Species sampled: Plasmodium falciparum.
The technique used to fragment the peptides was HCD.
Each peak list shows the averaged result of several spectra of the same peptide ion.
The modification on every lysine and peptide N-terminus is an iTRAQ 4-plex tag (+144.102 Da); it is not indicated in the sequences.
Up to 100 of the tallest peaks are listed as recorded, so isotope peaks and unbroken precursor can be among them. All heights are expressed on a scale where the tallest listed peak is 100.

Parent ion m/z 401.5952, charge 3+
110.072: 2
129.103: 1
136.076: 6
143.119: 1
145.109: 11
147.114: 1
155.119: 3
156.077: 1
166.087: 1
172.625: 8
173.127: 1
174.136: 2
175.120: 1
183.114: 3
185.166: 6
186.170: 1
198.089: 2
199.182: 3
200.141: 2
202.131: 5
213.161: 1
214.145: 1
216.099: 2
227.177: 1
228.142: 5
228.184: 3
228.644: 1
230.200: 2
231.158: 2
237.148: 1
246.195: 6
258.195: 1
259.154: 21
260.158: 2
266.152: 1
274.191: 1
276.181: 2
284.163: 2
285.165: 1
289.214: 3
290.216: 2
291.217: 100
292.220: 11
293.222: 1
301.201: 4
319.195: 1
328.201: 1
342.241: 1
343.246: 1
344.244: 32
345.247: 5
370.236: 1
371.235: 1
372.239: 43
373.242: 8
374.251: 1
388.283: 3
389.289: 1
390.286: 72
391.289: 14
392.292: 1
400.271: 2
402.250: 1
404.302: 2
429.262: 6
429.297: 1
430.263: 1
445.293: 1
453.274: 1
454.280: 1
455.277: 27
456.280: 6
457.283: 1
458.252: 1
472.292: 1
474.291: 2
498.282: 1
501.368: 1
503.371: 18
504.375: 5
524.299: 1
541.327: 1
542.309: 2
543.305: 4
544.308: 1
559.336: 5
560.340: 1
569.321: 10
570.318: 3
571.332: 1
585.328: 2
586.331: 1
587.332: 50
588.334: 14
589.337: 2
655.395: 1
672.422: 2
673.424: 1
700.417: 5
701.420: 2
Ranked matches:
#1 GGITNILVK (99%)
Intensity explained: 81% | Cleavages seen: 7 of 8 | Residues whose order the peaks leave open: T4-N5
Marked peaks: 145.109 (whole tag); 174.136 (a1); 185.166 (LV-28 internal); 186.170 (LV-28 internal+i); 198.089 (TN-18 internal); 199.182 (IL-28 internal); 202.131 (b1); 213.161 (LV internal); 216.099 (TN internal); 227.177 (IL internal); 231.158 (a2); 259.154 (b2); 260.158 (b2+i); 274.191 (y1-17); 291.217 (y1); 292.220 (y1+i); 293.222 (y1+2i); 344.244 (a3); 345.247 (a3+i); 372.239 (b3); 373.242 (b3+i); 374.251 (b3+2i); 390.286 (y2); 391.289 (y2+i); 392.292 (y2+2i); 455.277 (b4-18); 456.280 (b4-18+i); 457.283 (b4-18+2i); 503.371 (y3); 504.375 (y3+i); 559.336 (a5); 560.340 (a5+i); 569.321 (b5-18); 570.318 (b5-18+i); 587.332 (b5); 588.334 (b5+i); 589.337 (b5+2i); 672.422 (a6); 673.424 (a6+i); 700.417 (b6); 701.420 (b6+i)